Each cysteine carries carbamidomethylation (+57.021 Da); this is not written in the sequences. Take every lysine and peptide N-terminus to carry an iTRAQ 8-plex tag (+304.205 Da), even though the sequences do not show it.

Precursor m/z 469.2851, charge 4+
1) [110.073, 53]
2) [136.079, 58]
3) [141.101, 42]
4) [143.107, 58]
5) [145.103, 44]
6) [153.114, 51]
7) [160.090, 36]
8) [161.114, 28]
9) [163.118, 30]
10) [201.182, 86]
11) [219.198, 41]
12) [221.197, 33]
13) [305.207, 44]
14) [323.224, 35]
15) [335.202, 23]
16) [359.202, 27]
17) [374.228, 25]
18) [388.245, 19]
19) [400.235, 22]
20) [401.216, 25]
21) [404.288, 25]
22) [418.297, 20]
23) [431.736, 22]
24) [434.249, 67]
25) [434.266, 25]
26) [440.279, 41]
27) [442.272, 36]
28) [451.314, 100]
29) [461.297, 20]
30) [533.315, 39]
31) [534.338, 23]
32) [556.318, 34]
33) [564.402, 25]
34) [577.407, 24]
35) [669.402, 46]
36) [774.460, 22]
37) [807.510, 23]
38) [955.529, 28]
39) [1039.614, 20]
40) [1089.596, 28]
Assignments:
110.073: immonium H
335.202: b3²⁺
442.272: b1
451.314: y1
556.318: b2
564.402: y2
669.402: b3
955.529: b6
Match: HNITANIELIK
ID confidence: confident
Modified residues: only the fixed ones
Elemental formula: C70[13C]14H144N22[15N]2O23
Intensity explained: 24%
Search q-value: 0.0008
Observed mass: 1873.111 Da
Order not fixed by the main ion series: T4-N6, I7-L9

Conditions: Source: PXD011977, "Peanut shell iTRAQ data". The sample is from Arachis hypogaea. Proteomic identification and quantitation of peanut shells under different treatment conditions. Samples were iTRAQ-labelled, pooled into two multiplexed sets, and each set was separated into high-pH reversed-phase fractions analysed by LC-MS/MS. Sample conditions: run type: fraction series; material: shell; extract: high-pH reversed-phase peptide fraction; itraq channels: mixed treatment conditions. Protease used: trypsin. What were the spectra measured on? TripleTOF 5600.